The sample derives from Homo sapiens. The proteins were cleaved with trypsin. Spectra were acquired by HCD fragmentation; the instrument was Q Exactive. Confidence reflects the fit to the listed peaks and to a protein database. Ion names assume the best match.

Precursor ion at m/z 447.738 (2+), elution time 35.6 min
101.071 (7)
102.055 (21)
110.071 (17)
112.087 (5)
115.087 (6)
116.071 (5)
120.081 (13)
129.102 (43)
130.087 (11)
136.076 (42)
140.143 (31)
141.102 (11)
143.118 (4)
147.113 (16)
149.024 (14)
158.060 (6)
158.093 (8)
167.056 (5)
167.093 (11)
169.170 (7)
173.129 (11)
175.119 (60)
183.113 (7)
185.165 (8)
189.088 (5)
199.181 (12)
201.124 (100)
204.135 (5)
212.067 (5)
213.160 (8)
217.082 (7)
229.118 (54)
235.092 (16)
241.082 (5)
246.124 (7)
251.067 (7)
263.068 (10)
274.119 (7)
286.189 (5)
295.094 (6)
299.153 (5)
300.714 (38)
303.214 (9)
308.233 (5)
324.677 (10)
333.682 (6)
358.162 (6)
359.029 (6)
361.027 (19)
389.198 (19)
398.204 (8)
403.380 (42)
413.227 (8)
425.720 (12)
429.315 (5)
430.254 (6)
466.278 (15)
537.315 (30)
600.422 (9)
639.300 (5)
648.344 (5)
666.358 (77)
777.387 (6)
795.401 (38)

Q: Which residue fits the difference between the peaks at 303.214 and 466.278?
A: That is a gap of 163.064, so it matches tyrosine (Y) (residue mass 163.063).

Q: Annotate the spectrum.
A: 175.119 (y1 +R), 303.214 (y2 +K), 466.278 (y3 +Y), 537.315 (y4 +A), 666.358 (y5 +E), 333.682 (y5^2), 795.401 (y6 +E), 398.204 (y6^2), 229.118 (b2 +VE), 358.162 (b3 +E), 158.093 (y1-NH3), 286.189 (y2-NH3), 648.344 (y5-H2O), 324.677 (y5-H2O^2), 777.387 (y6-H2O), 389.198 (y6-H2O^2), 201.124 (a2), 102.055 (Imm-E), 112.087 (Imm-R-NH3), 136.076 (Imm-Y)

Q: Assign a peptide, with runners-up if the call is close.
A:
1. VEEAYKR [very strong, 99%]